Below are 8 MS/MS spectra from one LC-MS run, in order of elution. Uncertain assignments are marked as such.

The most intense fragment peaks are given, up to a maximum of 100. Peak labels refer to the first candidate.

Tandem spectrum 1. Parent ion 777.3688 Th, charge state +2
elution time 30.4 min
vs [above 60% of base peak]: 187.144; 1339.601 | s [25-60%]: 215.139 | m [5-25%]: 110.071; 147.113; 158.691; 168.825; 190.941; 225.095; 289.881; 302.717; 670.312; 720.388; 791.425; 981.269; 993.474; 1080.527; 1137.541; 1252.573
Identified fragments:
  147.113 y1 +K
  720.388 y7
  791.425 y8 +A
  993.474 y10 +SD
  1080.527 y11 +S
  1137.541 y12 +G
  1252.573 y13 +D
  1339.601 y14 +S
  670.312 y14^2
  215.139 b2 +TI
  187.144 a2
Potential peptides:
  TISDGSSDASVSDGKK	0.99
PTMs: none
Mass error: +0.9 ppm
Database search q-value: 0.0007
Observed mass: 1552.723 Da
Specificity: one end was not made by the enzyme

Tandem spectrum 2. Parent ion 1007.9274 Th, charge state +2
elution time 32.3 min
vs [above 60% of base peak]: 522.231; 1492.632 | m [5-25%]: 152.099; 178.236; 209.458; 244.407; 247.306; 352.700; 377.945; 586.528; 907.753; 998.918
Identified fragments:
  1492.632 y16
  522.231 b4
  998.918 prec-17^2
Potential peptides:
  RYSDPAQNGEDSSGSGGSSR as its M+1 isotope	0.60
Observed mass: 2013.840 Da (M+1 peak)

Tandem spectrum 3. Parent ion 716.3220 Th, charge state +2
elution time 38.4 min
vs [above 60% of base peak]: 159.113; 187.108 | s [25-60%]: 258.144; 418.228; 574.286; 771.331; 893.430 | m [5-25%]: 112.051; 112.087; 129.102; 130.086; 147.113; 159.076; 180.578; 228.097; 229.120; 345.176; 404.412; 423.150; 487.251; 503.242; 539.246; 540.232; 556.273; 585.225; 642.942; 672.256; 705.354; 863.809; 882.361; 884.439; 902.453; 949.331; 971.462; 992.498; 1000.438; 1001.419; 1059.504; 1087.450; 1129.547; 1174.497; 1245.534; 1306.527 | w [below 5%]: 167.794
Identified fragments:
  147.113 y1 +K
  418.228 y4 +PSS
  585.225 y5 +S(ph)
  672.256 y6 +S
  771.331 y7 +V
  1000.438 y9 +TQ
  1087.450 y10 +S
  1174.497 y11 +S
  1245.534 y12 +A
  187.108 b2 +SV
  258.144 b3 +A
  345.176 b4 +S
  129.102 y1-18
  130.086 y1-17
  487.251 y5-98
  574.286 y6-98
  882.361 y8-17
  902.453 y9-98
  159.113 a2
  159.076 int. AS
Potential peptides:
  SVASSTQVSS(ph)PSSK	0.98
PTMs: phosphorylation on S10
Mass error: +0.3 ppm
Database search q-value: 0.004
Observed mass: 1430.629 Da

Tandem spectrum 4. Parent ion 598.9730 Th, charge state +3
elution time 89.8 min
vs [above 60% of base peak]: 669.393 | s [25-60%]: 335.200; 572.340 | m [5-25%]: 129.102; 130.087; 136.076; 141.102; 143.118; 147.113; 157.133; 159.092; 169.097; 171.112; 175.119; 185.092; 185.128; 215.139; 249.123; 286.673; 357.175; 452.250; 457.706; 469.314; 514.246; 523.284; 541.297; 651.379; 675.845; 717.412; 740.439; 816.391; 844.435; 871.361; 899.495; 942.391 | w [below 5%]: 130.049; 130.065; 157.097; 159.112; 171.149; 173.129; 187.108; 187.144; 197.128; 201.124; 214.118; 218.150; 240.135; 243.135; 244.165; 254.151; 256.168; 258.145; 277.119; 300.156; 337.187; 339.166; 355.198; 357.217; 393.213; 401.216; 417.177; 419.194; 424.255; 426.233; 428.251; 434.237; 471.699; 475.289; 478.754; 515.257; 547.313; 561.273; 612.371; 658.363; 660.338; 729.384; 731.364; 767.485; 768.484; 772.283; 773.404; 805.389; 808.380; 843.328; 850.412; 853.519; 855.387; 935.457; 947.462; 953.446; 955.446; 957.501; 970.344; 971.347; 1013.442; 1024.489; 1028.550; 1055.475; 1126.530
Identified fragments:
  147.113 y1 +K
  218.150 y2 +A
  475.289 y5 +GSI
  572.340 y6 +P
  286.673 y6^2
  669.393 y7 +P
  335.200 y7^2
  740.439 y8 +A
  853.519 y9 +L
  185.092 b2 +SP
  772.283 b6
  871.361 b7 +V
  942.391 b8 +A
  471.699 b8^2
  1055.475 b9 +L
  1126.530 b10 +A
  129.102 y1-18
  130.087 y1-17
  201.124 y2-17
  651.379 y7-18
  417.177 b4-98
  844.435 b8-98
  957.501 b9-98
  1028.550 b10-98
  816.391 b16-17^2
  157.097 a2
  141.102 int. AP-28
  143.118 int. VA-28
  157.133 int. AL-28
  169.097 int. AP
  171.112 int. VA
  185.128 int. AL
  240.135 int. KE-18
  256.168 int. ALA
  258.145 int. KE
  300.156 int. EVA
  339.166 int. PPGS
  355.198 int. PGSI
  426.233 int. PGSIA
  428.251 int. KEVA
  452.250 int. PPGSI
  523.284 int. PPGSIA
  136.076 immonium Y
Potential peptides:
  SPS(ph)YKEVALAPPGSIAK	0.75
  S(ph)PSYKEVALAPPGSIAK	0.15
  SPSY(ph)KEVALAPPGSIAK	0.05
Too few site-determining ions to place the modification firmly.
Observed mass: 1793.897 Da

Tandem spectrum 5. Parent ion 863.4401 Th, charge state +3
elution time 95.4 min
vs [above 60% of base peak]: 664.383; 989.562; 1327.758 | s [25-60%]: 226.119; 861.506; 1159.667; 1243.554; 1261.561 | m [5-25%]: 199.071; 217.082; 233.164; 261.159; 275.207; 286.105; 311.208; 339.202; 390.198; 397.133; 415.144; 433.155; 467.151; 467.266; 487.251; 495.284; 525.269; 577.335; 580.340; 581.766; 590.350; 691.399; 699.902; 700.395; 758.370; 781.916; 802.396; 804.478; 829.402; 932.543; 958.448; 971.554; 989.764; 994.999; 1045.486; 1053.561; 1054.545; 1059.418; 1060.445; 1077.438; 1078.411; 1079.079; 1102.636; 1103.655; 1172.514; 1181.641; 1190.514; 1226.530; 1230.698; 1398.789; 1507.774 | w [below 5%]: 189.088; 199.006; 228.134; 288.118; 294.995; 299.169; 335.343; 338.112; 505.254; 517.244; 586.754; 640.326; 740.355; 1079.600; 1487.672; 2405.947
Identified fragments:
  275.207 y2 +KK
  590.350 y5 +SLD
  691.399 y6 +T
  804.478 y7 +L
  861.506 y8 +G
  932.543 y9 +A
  989.562 y10 +G
  495.284 y10^2
  1102.636 y11 +L
  1159.667 y12 +G
  580.340 y12^2
  1230.698 y13 +A
  1327.758 y14 +P
  664.383 y14^2
  1398.789 y15 +A
  699.902 y15^2
  217.082 b2 +ES
  433.155 b4 +SE
  1077.438 b10
  1190.514 b11 +L
  1261.561 b12 +A
  971.554 y10-18
  199.071 b2-18
  286.105 b3-18
  415.144 b4-18
  1059.418 b10-18
  1172.514 b11-18
  586.754 b11-18^2
  1243.554 b12-18
  189.088 a2
  226.119 int. PAG
  228.134 int. NL
  299.169 int. NLA
  339.202 int. PAGL
Potential peptides:
  ESSEN(deam)GKTENLAPAGLGAGLTSLDKK	0.70
  ESSENGKTEN(deam)LAPAGLGAGLTSLDKK	0.25
Too few site-determining ions to place the modification firmly.
Observed mass: 2587.298 Da

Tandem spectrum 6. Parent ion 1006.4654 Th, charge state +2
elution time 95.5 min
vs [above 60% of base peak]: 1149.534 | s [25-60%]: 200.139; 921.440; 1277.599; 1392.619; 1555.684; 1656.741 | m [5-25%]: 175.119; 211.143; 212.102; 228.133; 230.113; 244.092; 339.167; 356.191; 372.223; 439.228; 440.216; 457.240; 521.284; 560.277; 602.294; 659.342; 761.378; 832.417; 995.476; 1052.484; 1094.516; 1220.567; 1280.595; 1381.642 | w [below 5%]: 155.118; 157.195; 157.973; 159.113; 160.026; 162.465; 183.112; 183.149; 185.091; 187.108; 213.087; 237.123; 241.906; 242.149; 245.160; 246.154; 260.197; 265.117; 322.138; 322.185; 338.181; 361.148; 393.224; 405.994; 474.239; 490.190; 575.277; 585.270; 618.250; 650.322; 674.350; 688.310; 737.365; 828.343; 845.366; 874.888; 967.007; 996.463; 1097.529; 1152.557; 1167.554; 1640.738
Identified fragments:
  175.119 y1 +R
  322.185 y2 +F
  393.224 y3 +A
  521.284 y4 +Q
  650.322 y5 +E
  737.365 y6 +S
  921.440 y8 +PS
  1052.484 y9 +M
  1149.534 y10 +P
  575.277 y10^2
  1220.567 y11 +A
  1277.599 y12 +G
  1392.619 y13 +N(deam)
  1555.684 y14 +Y
  1656.741 y15 +T
  228.133 b2 +NL
  356.191 b3 +Q
  457.240 b4 +T
  688.310 y13-17^2
  338.181 b3-18
  339.167 b3-17
  439.228 b4-18
  440.216 b4-17
  602.294 b5-18
  845.366 b8-18
  200.139 a2
  185.091 int. PS
  212.102 int. QT-18
  230.113 int. QT
  237.123 int. TY-28
  242.149 int. LQ
  244.092 int. N(deam)GA
  265.117 int. TY
Potential peptides:
  NLQTYN(deam)GAPMPSSEQAFR	0.99
PTMs: deamidation on N6
Mass error: +2.8 ppm
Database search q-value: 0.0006
Observed mass: 2010.916 Da

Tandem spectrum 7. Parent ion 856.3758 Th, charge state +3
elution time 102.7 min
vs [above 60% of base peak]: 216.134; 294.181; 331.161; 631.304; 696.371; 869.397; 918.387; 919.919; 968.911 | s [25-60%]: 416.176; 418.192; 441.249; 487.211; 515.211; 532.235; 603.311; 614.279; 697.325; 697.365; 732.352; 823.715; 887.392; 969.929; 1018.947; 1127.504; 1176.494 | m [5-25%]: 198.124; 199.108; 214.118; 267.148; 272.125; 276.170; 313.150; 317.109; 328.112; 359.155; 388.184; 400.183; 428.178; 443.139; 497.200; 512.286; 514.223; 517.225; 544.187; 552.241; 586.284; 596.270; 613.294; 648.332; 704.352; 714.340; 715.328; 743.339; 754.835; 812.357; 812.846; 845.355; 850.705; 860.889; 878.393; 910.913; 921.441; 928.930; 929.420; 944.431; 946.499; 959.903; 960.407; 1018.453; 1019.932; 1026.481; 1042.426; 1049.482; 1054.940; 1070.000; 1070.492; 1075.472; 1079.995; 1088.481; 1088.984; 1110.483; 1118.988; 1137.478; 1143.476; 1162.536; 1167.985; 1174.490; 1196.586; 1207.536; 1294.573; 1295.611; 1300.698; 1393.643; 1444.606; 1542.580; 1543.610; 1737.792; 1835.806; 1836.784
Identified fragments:
  294.181 y2 +FK
  441.249 y3 +F
  512.286 y4 +A
  696.371 y6 +PS
  1207.536 y10
  1294.573 y11 +S
  1393.643 y12 +V
  697.325 y12^2
  754.835 y13^2 +D
  812.357 y14^2 +D
  918.387 y16^2 +PD
  968.911 y17^2 +T
  1018.453 y18^2 +V
  1075.472 y19^2 +N
  1118.988 y20^2 +S
  1176.494 y21^2 +D
  216.134 b2 +SK
  331.161 b3 +D
  418.192 b4 +S
  532.235 b5 +N
  631.304 b6 +V
  732.352 b7 +T
  944.431 b9 +PD
  1174.490 b11 +DD
  1137.478 b21^2
  276.170 y2-18
  845.355 y7-18
  1196.586 y11-98
  648.332 y12-98^2
  1737.792 y16-98
  869.397 y16-98^2
  919.919 y17-98^2
  959.903 y17-18^2
  960.407 y17-17^2
  1026.481 y19-98^2
  1070.000 y20-98^2
  1110.483 y20-17^2
  1127.504 y21-98^2
  1167.985 y21-17^2
  198.124 b2-18
  199.108 b2-17
  313.150 b3-18
  400.183 b4-18
  514.223 b5-18
  515.211 b5-17
  613.294 b6-18
  614.279 b6-17
  714.340 b7-18
  715.328 b7-17
  1042.426 b10-17
  887.392 b17-98^2
  1054.940 b20-18^2
  1088.481 b21-98^2
  603.311 a6
  704.352 a7
  823.715 prec-98^3
  850.705 prec-17^3
  214.118 int. NV
  317.109 int. DSN
  328.112 int. PDD
  359.155 int. DVSG
  416.176 int. DSNV
  443.139 int. PDDD
  1018.947 y18^2 13C
  1088.984 b21-98^2 13C
Potential peptides:
  SKDSNVTPDDDVSGMRS(ph)PSAFFK	0.98
PTMs: phosphorylation on S17
Mass error: +0.3 ppm
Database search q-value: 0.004
Observed mass: 2566.106 Da

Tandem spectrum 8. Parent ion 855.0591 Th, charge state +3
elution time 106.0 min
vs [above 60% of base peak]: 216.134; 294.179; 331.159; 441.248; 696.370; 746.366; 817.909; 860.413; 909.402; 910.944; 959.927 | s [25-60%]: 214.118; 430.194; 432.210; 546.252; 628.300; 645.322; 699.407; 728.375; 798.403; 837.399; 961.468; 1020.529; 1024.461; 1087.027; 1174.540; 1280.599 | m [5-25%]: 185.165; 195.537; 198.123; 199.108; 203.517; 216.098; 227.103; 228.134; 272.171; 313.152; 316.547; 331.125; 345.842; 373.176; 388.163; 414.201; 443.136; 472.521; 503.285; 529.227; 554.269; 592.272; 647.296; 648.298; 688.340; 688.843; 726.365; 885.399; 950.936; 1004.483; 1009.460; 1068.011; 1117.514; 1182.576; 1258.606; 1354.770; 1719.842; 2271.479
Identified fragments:
  294.179 y2 +FK
  441.248 y3 +F
  696.370 y6 +PSA
  688.340 y12^2
  909.402 y16^2
  959.927 y17^2 +T
  1009.460 y18^2 +V
  1174.540 y21^2 +DTN
  216.134 b2 +SK
  331.159 b3 +D
  432.210 b4 +T
  546.252 b5 +N
  645.322 b6 +V
  746.366 b7 +T
  1258.606 y11-18
  1719.842 y16-98
  860.413 y16-98^2
  910.944 y17-98^2
  950.936 y17-18^2
  1068.011 y20-98^2
  198.123 b2-18
  199.108 b2-17
  313.152 b3-18
  414.201 b4-18
  529.227 b5-17
  628.300 b6-17
  214.118 int. NV
  216.098 int. TN
  331.125 int. DTN
  430.194 int. DTNV
  443.136 int. PDDD
  688.843 y12^2 13C
Potential peptides:
  SKDTNVTPDDDVSGIRS(ph)PSAFFK	0.75
  SKDTNVTPDDDVS(ph)GIRSPSAFFK	0.15
Too few site-determining ions to place the modification firmly.
Observed mass: 2562.155 Da

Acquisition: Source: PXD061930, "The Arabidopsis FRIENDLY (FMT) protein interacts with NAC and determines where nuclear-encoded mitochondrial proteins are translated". This sample is of Arabidopsis thaliana origin. The study asks which proteins are near the Arabidopsis FRIENDLY (FMT) protein during translation, using TurboID proximity labelling. Seedlings expressing Turbo-FMT or the Turbo-YFP control were labelled with biotin, with or without prior cycloheximide to block translation. Biotinylated proteins were purified and identified by LC-MS/MS. Sample conditions: material: seedlings; time: 8 days growth, 6 h biotin labelling; medium: liquid medium; extract: streptavidin-purified biotinylated proteins, on-bead trypsin digest. Cleaved with trypsin. The instrument was Q Exactive Plus.